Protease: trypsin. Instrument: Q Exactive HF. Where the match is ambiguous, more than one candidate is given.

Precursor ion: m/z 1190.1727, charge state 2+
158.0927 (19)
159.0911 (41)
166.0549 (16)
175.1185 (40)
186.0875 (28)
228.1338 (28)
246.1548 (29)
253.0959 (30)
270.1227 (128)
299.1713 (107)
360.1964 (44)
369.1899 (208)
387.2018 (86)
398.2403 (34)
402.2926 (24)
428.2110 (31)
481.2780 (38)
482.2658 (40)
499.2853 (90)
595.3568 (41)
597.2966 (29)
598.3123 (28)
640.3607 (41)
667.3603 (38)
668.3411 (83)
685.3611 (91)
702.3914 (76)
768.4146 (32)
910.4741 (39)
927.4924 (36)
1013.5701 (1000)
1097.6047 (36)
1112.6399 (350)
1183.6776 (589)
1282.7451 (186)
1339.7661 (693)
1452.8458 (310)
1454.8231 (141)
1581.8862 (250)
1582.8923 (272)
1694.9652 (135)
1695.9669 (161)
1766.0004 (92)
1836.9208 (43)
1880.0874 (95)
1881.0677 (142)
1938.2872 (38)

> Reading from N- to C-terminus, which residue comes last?
Arginine (R)

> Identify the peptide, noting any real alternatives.
WTVINALELGVAVPTITAAVNAR
Estimated probability: 0.99

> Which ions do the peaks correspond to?
y1-NH3 = 158.0927 | imm. W = 159.0911 | y1 = 175.1185 | internal NA = 186.0875 | internal IN = 228.1338 | y2 = 246.1548 | b2-H2O = 270.1227 | internal INA = 299.1713 | y3 = 360.1964 | b3-H2O = 369.1899 | b3 = 387.2018 | internal VINA = 398.2403 | internal NALE = 428.2110 | b5-NH3 = 597.2966 | b6-H2O = 667.3603 | b6-NH3 = 668.3411 | b6 = 685.3611 | y7 = 702.3914 | b8-NH3 = 910.4741 | b8 = 927.4924 | y10 = 1013.5701 | b10 = 1097.6047 | y11 = 1112.6399 | y12 = 1183.6776 | y13 = 1282.7451 | y14 = 1339.7661 | y15 = 1452.8458 | y16 = 1581.8862 | y16 13C = 1582.8923 | y17 = 1694.9652 | y17 13C = 1695.9669 | y18 = 1766.0004

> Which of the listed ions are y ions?
y1, y2, y3, y7, y10, y11, y12, y13, y14, y15, y16, y17 and y18.

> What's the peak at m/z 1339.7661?
m/z 1339.7661 is y14: the last 14 residues (GVAVPTITAAVNAR), charge 1+.

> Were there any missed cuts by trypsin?
Zero.